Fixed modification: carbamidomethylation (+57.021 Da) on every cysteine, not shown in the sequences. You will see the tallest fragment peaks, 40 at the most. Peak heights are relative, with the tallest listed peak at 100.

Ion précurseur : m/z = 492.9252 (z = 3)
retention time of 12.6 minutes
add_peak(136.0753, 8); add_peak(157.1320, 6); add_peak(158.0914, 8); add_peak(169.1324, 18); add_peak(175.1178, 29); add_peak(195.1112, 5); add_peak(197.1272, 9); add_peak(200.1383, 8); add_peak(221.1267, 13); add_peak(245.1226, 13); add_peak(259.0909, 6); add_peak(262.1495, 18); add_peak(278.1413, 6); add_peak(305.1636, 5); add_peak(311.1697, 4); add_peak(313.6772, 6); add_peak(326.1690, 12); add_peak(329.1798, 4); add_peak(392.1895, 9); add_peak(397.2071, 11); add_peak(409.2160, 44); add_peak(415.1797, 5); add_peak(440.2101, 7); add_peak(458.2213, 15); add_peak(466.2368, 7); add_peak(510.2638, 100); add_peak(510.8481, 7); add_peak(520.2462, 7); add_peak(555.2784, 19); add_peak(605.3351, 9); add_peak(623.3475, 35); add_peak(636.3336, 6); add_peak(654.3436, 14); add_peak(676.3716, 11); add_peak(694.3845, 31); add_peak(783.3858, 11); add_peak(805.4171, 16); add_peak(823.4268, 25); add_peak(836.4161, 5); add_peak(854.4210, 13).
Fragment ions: 175.1178 y1+ +R; 262.1495 y2+ +S; 409.2160 y3+ +F; 510.2638 y4+ +T; 623.3475 y5+ +L; 694.3845 y6+ +A; 823.4268 y7+ +E; 200.1383 b2+ +AK; 329.1798 b3+ +E; 458.2213 b4+ +E; 555.2784 b5+ +P; 278.1413 b5++; 654.3436 b6+ +V; 783.3858 b7+ +E; 854.4210 b8+ +A; 158.0914 y1-NH3+; 245.1226 y2-NH3+; 392.1895 y3-NH3+; 605.3351 y5-H2O+; 676.3716 y6-H2O+; 805.4171 y7-H2O+; 311.1697 b3-H2O+; 440.2101 b4-H2O+; 636.3336 b6-H2O+; 836.4161 b8-H2O+; 169.1324 internal PV-CO; 197.1272 internal PV; 259.0909 internal EE; 326.1690 internal EPV; 397.2071 internal PVEA
Best candidate: AKEEPVEALTFSR 0.99
Calculated mass: 1475.7620 Da
Explained intensity: 88%
Cleavages seen: 11 of 12
Protein match: Latent-transforming growth factor beta-binding protein 1 (LTBP1, Q14766)
Protein positions: 776-788
Organism: Homo sapiens
Observed mass: 1475.754 Da
Order not shown by the fragments: A1-K2

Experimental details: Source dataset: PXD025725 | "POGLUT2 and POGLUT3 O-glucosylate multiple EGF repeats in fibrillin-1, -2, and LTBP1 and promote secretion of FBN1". Sampled organism(s): Homo sapiens. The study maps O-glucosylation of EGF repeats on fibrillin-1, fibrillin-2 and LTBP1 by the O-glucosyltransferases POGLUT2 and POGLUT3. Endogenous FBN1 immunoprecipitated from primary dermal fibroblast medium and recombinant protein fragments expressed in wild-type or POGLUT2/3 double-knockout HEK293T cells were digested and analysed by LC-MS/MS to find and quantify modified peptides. Protease: trypsin. These are HCD spectra acquired on Q Exactive.